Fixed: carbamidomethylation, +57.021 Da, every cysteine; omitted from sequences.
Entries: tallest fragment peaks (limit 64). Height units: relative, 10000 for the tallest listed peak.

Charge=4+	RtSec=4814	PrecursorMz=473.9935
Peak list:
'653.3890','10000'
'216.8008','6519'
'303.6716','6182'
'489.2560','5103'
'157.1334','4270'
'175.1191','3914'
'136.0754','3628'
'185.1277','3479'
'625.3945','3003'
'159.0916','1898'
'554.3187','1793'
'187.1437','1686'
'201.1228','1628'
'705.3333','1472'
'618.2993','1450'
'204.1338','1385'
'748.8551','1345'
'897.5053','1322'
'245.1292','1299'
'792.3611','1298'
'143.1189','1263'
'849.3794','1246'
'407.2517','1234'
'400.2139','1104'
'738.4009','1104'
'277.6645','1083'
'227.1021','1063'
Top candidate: RHLFVPFFGSSEWQR - 99%
Mods: none
Chemical formula: C90H125N25O21
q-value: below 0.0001
Matched peaks:
159.09 imm(W)
175.12 y1
245.13 y3++
277.66 b4++
407.25 b3
489.26 y3
554.32 b4
618.30 y4
625.39 a5
653.39 b5
705.33 y5
792.36 y6
849.38 y7
897.51 b7

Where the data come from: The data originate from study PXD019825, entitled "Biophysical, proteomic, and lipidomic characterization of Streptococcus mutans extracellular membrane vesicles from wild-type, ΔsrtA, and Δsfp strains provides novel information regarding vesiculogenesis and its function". The analysed material came from Streptococcus mutans serotype C. Experimental condition: material: cytoplasmic membrane; medium: Terleckyj defined medium; genotype: wild type. The digestion used trypsin. Acquisition instrument: Q Exactive HF.